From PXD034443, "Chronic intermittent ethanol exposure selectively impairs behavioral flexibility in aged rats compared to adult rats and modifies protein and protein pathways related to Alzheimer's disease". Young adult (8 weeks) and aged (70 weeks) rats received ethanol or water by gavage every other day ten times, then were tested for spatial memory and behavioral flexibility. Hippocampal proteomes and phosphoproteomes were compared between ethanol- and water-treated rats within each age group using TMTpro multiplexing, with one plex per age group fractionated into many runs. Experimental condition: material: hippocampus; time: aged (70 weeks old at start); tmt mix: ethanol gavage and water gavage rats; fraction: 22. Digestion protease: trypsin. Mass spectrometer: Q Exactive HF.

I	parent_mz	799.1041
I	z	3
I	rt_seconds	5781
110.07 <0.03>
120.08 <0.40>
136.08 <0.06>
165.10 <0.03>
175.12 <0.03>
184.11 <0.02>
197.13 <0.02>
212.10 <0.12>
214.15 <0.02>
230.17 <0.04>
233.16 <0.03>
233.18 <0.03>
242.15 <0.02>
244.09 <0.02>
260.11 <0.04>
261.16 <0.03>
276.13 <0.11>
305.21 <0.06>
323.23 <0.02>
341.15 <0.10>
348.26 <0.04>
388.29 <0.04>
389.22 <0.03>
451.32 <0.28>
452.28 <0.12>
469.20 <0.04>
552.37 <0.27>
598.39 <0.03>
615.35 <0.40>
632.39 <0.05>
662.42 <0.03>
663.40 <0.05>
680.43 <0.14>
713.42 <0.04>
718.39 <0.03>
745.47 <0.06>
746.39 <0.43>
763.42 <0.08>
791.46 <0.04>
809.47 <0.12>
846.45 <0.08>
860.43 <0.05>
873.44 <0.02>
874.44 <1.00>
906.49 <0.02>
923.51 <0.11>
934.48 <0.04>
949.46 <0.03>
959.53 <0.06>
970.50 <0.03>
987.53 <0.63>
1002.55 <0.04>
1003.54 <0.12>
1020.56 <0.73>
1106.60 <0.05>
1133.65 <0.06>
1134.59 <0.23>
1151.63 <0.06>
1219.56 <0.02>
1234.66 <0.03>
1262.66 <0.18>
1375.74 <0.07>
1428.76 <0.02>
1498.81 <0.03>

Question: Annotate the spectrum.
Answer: y1+ at 451.32; y2+ at 552.37; y3+ at 680.43; y4+ at 809.47; y5+ at 923.51; y6+ at 1020.56; y7+ at 1133.65; b1+ at 452.28; b2+ at 615.35; b3+ at 746.39; b4+ at 874.44; b5+ at 987.53; b6+ at 1134.59; b7+ at 1262.66; b8+ at 1375.74; y3-H2O+ at 662.42; y3-NH3+ at 663.40; y4-H2O+ at 791.46; y5-NH3+ at 906.49; y6-H2O+ at 1002.55; y6-NH3+ at 1003.54; b5-NH3+ at 970.50; a3+ at 718.39; a4+ at 846.45; a5+ at 959.53; a6+ at 1106.60; a7+ at 1234.66; int(PN-CO) at 184.11; int(PN) at 212.10; int(QL-CO) at 214.15; int(LF-CO) at 233.16; int(QL) at 242.15; int(NE) at 244.09; int(MQ) at 260.11; int(LF) at 261.16; int(FQ) at 276.13; int(PNE) at 341.15; int(QLF) at 389.22; int(PNEQ) at 469.20; imm F at 120.08; imm Y at 136.08; intact tag at 305.21

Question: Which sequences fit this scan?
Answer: (tmtpro)-FYMQLFQLPNEQTK(tmtpro) (99%)

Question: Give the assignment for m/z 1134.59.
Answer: m/z 1134.59 is due to b6+, that is, the first 6 residues (FYMQLF), charge 1+.

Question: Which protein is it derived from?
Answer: 1-phosphatidylinositol 3-phosphate 5-kinase (Pikfyve, A0A8I5YBG1), residues 842 to 855.

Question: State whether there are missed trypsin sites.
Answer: None present.

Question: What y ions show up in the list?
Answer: y1, y2, y3, y4, y5, y6 and y7.